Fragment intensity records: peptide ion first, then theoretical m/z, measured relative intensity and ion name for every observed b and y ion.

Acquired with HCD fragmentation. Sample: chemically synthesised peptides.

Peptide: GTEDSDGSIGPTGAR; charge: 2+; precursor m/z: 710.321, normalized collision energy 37
159.076 <0.14> b2
175.119 <0.21> y1
246.156 <0.02> y2
288.119 <0.03> b3
303.178 <0.07> y3
403.146 <0.05> b4
501.278 <0.26> y5
558.299 <1.00> y6
671.383 <0.34> y7
758.416 <0.22> y8
815.437 <0.67> y9
930.464 <0.32> y10
1017.496 <0.35> y11
1132.523 <0.29> y12
1261.566 <0.07> y13

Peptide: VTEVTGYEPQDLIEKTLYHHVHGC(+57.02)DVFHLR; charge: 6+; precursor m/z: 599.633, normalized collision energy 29
175.119 <0.33> y1
201.123 <1.00> b2
213.135 <0.10> y3 2+
286.669 <0.16> y4 2+
288.203 <0.14> y2
330.166 <0.51> b3
336.203 <0.16> y5 2+
425.262 <0.25> y3
429.234 <0.30> b4
459.560 <0.25> y11 3+
473.732 <0.09> y7 2+
502.243 <0.30> y8 2+
505.246 <0.24> y12 3+
530.282 <0.23> b5
559.600 <0.17> y13 3+
570.772 <0.57> y9 2+
587.304 <0.93> b6
597.295 <0.12> y14 3+
620.306 <0.22> y10 2+
630.978 <0.38> y15 3+
673.676 <0.33> y16 3+
688.836 <0.34> y11 2+
716.690 <0.39> y17 3+
750.367 <0.60> b7
754.385 <0.34> y18 3+
757.365 <0.32> y12 2+
786.426 <0.27> y6
830.422 <0.81> y20 3+
838.897 <0.36> y13 2+
873.108 <0.27> y21 3+
895.439 <0.24> y14 2+
905.459 <0.45> y22 3+
945.963 <0.30> y15 2+
946.456 <0.25> y7
1003.478 <0.28> y8

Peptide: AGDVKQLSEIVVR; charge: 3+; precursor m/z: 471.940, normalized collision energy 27
129.066 <0.21> b2
175.119 <0.19> y1
187.132 <0.05> y3 2+
243.674 <0.13> y4 2+
244.093 <0.21> b3
274.187 <0.33> y2
300.161 <0.04> b6 2+
308.195 <0.01> y5 2+
343.161 <0.09> b4
351.711 <0.03> y6 2+
356.703 <0.03> b7 2+
373.256 <1.00> y3
400.219 <0.11> b8 2+
408.253 <0.01> y7 2+
464.740 <0.04> b9 2+
471.256 <0.07> b5
486.340 <0.78> y4
521.282 <0.01> b10 2+
536.330 <0.23> y9 2+
570.817 <0.01> b11 2+
585.864 <0.16> y10 2+
599.315 <0.27> b6
615.382 <0.55> y5
643.377 <0.19> y11 2+
671.888 <0.30> y12 2+
702.414 <0.31> y6
712.399 <0.17> b7
799.431 <0.06> b8
815.499 <0.07> y7
928.473 <0.16> b9
943.557 <0.08> y8
1041.557 <0.02> b10
1071.652 <0.01> y9
1140.626 <0.01> b11

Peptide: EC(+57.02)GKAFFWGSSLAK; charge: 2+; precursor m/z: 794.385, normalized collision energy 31
147.113 <0.38> y1
218.150 <0.48> y2
290.081 <0.34> b2
331.234 <0.17> y3
347.102 <0.08> b3
418.266 <0.20> y4
475.197 <0.10> b4
505.298 <0.15> y5
513.729 <0.02> b8 2+
542.239 <0.04> b9 2+
546.234 <0.27> b5
562.320 <0.62> y6
585.755 <0.02> b10 2+
621.338 <0.12> y11 2+
649.848 <0.23> y12 2+
693.302 <0.16> b6
729.864 <0.35> y13 2+
748.399 <0.68> y7
840.371 <0.10> b7
895.467 <0.74> y8
1026.450 <0.06> b8
1042.536 <0.81> y9
1083.472 <0.03> b9
1113.573 <1.00> y10
1170.504 <0.02> b10
1241.668 <0.08> y11
1257.536 <0.06> b11
1298.689 <0.28> y12
1370.620 <0.03> b12
1441.657 <0.06> b13

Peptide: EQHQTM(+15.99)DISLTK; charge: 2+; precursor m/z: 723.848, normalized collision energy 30
147.113 <0.18> y1
248.160 <0.40> y2
258.108 <0.11> b2
361.245 <0.11> y3
395.167 <0.24> b3
443.672 <0.02> b7 2+
448.277 <0.25> y4
500.214 <0.01> b8 2+
523.226 <0.10> b4
543.730 <0.04> b9 2+
561.361 <0.22> y5
595.298 <1.00> y10 2+
624.274 <0.04> b5
659.327 <0.07> y11 2+
676.388 <0.06> y6
771.309 <0.01> b6
823.423 <0.08> y7
886.336 <0.10> b7
924.471 <0.31> y8
999.420 <0.09> b8
1052.529 <0.23> y9
1086.452 <0.07> b9
1189.588 <0.18> y10
1199.536 <0.04> b10
1300.584 <0.01> b11

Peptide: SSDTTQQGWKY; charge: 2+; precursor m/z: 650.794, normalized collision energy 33
175.071 <0.33> b2
182.081 <1.00> y1
290.098 <0.21> b3
310.176 <0.92> y2
391.146 <0.21> b4
553.277 <0.37> y4
560.257 <0.25> b10 2+
809.394 <0.20> y6
910.442 <0.54> y7
1011.489 <0.35> y8
1126.516 <0.47> y9